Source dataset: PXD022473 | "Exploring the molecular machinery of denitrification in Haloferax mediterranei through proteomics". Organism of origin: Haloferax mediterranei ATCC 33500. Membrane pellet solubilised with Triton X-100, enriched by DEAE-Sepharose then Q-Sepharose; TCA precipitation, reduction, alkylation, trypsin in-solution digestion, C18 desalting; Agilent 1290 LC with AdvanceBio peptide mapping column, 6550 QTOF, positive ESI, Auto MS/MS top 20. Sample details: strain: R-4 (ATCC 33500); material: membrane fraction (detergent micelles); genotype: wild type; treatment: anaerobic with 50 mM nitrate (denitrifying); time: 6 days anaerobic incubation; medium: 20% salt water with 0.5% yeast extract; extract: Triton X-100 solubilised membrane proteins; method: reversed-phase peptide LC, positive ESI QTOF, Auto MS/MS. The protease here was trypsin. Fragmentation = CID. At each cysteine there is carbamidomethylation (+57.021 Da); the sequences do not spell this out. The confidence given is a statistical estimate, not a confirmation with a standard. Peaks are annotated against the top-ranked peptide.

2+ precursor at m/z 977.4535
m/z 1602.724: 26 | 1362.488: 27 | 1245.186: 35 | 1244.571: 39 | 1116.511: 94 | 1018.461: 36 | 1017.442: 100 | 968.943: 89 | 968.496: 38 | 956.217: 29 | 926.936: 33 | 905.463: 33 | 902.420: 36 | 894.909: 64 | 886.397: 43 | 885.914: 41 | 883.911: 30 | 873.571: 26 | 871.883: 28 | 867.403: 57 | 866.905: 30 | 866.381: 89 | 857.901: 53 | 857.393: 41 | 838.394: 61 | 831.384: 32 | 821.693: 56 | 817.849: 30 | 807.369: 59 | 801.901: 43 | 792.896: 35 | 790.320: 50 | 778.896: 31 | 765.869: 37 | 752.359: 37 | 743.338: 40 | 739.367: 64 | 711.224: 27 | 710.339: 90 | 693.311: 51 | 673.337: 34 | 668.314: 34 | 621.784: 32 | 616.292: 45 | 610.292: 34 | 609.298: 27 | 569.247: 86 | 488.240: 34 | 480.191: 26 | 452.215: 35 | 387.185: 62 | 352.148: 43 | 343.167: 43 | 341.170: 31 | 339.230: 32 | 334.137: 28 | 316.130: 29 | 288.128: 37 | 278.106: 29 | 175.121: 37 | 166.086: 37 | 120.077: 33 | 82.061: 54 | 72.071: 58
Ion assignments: {"y1 +F": 166.086, "y3 +EG": 352.148, "y6 +GTV": 609.298, "y7 +T": 710.339, "y8 +Q": 838.394, "y17(2+)": 926.936, "b5": 569.247, "b6 +V": 668.314, "b7 +A": 739.367, "b8 +Y": 902.420, "b9 +D": 1017.442, "b10 +V": 1116.511, "b11 +Q": 1244.571, "b14(2+) +TGT": 752.359, "b17(2+) +VEG": 894.909, "y3-H2O": 334.137, "b13-NH3(2+)": 693.311, "b14-H2O(2+)": 743.338, "b16-H2O(2+)": 857.393, "b16-NH3(2+)": 857.901, "b17-H2O(2+)": 885.914, "b17-NH3(2+)": 886.397, "precursor-NH3(2+)": 968.943, "internal-GTVE": 387.185}
Best hit: TCHGIVAYDVQTGTVEGF [secure]
Theoretical neutral mass: 1952.8938 Da
Error: -0.7 ppm
Protein: succinate dehydrogenase (sdhA, I3R8D5)
Specificity: one end was not made by the enzyme